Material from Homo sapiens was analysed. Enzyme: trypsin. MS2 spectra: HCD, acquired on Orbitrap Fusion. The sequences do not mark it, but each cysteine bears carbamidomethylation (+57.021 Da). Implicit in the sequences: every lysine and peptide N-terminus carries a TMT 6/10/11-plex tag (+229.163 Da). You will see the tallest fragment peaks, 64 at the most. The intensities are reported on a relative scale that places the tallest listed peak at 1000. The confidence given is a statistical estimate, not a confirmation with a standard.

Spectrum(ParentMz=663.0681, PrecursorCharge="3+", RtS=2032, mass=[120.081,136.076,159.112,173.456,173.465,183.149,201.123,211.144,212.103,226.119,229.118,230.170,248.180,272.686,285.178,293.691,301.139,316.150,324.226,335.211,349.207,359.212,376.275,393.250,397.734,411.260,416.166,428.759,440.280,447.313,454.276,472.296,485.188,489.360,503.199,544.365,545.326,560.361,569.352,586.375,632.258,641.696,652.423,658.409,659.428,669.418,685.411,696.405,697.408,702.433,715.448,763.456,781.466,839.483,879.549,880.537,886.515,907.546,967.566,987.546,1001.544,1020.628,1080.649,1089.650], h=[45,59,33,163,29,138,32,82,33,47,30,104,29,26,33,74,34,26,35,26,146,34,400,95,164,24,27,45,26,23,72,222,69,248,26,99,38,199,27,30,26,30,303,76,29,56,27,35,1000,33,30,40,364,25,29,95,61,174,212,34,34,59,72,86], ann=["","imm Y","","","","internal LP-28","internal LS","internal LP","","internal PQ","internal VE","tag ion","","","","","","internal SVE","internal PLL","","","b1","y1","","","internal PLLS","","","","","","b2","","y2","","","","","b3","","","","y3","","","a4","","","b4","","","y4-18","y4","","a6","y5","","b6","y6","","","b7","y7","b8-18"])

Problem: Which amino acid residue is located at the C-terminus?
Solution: That is lysine (K).

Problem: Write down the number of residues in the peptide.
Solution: Residues: 13.

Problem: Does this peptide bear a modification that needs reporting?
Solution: Modifications to report: none.

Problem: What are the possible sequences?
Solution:
1. ELPQPLLSVEYLK (confidence 0.99)